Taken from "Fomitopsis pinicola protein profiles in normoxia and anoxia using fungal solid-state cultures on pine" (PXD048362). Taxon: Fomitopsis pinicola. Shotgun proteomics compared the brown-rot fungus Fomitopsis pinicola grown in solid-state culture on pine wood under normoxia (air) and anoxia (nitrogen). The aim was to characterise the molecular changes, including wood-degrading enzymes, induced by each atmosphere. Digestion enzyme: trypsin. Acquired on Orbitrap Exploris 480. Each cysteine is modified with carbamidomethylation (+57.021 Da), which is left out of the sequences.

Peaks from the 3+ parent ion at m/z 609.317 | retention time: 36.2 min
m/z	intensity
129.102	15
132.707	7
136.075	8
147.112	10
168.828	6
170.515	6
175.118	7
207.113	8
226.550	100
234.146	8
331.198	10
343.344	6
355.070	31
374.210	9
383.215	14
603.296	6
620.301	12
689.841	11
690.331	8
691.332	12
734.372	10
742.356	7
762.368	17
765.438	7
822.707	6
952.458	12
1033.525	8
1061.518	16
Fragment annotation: {"147.112": "y1", "234.146": "y2", "331.198": "y3", "765.438": "y7", "383.215": "y7^2+", "620.301": "b5", "691.332": "b6", "762.368": "b7", "1061.518": "b10", "129.102": "y1-H2O", "374.210": "y7-H2O^2+", "689.841": "b13-H2O^2+", "690.331": "b13-NH3^2+", "734.372": "a7", "1033.525": "a10", "136.075": "Y immonium"}
Suggested sequence: RGYWGAALGEPHTVPSK - fairly high, 90%
PTMs: none | Calculated monoisotopic mass: 1824.9271 Da | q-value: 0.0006 | Residues the ladder does not order: R1-G5, L8-E10, P11-V14